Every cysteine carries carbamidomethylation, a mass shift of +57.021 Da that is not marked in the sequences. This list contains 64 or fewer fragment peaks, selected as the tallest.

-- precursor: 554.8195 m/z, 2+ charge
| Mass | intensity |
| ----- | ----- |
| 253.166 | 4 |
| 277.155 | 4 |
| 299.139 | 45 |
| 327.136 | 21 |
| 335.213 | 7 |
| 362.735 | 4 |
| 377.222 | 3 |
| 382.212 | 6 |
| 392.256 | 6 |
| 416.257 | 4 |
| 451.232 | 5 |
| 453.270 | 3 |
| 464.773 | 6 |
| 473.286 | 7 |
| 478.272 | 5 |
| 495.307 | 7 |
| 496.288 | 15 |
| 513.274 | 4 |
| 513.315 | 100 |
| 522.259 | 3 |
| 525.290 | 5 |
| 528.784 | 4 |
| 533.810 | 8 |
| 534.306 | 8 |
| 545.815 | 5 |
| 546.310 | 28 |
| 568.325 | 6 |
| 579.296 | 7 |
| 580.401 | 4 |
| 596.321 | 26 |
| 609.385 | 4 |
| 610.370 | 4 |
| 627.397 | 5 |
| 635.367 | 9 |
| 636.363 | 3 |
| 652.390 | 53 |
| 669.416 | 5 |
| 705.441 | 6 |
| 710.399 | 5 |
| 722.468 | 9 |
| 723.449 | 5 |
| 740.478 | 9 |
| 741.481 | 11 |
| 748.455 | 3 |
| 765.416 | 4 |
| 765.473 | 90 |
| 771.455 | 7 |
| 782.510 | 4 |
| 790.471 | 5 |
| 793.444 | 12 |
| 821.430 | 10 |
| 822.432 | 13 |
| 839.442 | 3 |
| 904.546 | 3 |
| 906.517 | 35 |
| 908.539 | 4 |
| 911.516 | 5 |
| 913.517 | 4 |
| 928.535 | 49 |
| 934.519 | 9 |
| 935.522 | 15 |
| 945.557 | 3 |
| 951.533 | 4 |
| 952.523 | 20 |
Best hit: YYLRPQLR
P(correct): 80%
Alternatives: YYIRPQLR (confidence 15%)
Neutral mass: 1107.624 Da
Fragment annotation (best match): [(416.257, "y3"), (513.315, "y4"), (669.416, "y5"), (335.213, "y5^2"), (782.510, "y6"), (945.557, "y7"), (473.286, "y7^2"), (327.136, "b2"), (596.321, "b4"), (821.430, "b6"), (934.519, "b7"), (495.307, "y4-H2O"), (496.288, "y4-NH3"), (652.390, "y5-NH3"), (765.473, "y6-NH3"), (928.535, "y7-NH3"), (464.773, "y7-NH3^2"), (579.296, "b4-NH3"), (299.139, "a2"), (568.325, "a4"), (906.517, "a7"), (545.815, "precursor-H2O^2"), (546.310, "precursor-NH3^2"), (277.155, "internal-YL")]

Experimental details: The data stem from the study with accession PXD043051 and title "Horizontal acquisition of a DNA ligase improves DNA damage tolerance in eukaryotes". Taxonomy: Adineta vaga. Sample details: material: whole animal soluble protein extract. The digest was prepared with trypsin. MS/MS acquired on timsTOF Pro.